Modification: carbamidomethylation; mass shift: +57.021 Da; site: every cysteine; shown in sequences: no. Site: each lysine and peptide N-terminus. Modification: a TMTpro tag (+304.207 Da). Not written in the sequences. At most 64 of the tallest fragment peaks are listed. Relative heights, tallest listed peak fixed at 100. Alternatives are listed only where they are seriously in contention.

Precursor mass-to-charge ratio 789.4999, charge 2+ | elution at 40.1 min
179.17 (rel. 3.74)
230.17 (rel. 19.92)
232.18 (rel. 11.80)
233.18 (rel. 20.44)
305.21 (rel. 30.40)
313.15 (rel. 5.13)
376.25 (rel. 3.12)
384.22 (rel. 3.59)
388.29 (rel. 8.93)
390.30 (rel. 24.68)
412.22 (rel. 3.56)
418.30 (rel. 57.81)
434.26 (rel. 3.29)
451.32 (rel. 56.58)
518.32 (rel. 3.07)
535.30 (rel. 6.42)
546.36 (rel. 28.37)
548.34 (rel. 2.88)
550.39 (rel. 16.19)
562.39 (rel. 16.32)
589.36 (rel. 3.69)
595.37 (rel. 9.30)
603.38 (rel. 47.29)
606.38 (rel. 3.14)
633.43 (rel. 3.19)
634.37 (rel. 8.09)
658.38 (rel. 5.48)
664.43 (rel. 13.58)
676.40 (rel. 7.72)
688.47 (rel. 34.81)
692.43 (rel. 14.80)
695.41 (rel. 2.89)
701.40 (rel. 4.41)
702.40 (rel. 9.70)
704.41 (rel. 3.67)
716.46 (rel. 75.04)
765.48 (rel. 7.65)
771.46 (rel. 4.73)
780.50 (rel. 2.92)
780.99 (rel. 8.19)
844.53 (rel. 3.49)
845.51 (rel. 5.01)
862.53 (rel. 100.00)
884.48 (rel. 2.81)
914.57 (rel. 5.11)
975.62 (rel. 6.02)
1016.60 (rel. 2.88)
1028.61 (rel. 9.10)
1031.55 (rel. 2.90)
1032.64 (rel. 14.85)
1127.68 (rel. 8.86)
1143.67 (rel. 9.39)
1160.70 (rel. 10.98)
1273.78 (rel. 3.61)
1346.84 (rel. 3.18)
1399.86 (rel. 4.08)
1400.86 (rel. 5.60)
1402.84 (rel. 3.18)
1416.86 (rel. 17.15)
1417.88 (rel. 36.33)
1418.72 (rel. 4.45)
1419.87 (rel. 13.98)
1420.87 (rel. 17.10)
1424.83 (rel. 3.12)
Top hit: IQGLPTNVK (secure)
Share of listed intensity explained: 65%
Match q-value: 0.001
Taxon: Homo sapiens
Observed mass: 1576.985 Da
Order not shown by the fragments: none
Peak annotations: 862.53 (y5), 716.46 (b4), 418.30 (b1), 451.32 (y1), 603.38 (b3), 688.47 (a4), 305.21 (intact tag), 546.36 (b2), 390.30 (a1), 550.39 (y2), 1032.64 (y7), 664.43 (y3), 1160.70 (y8), 1143.67 (y8-NH3), 1028.61 (b7), 1127.68 (b8), 765.48 (y4), 975.62 (y6), 313.15 (internal PTN), 914.57 (b6), 845.51 (y5-NH3), 412.22 (internal PTNV), 844.53 (y5-H2O), 780.50 (precursor-H2O^2+)

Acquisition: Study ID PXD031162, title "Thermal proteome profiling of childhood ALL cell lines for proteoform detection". Sample origin: Homo sapiens. Cleaved with trypsin. Data were collected with HCD fragmentation on Q Exactive HF.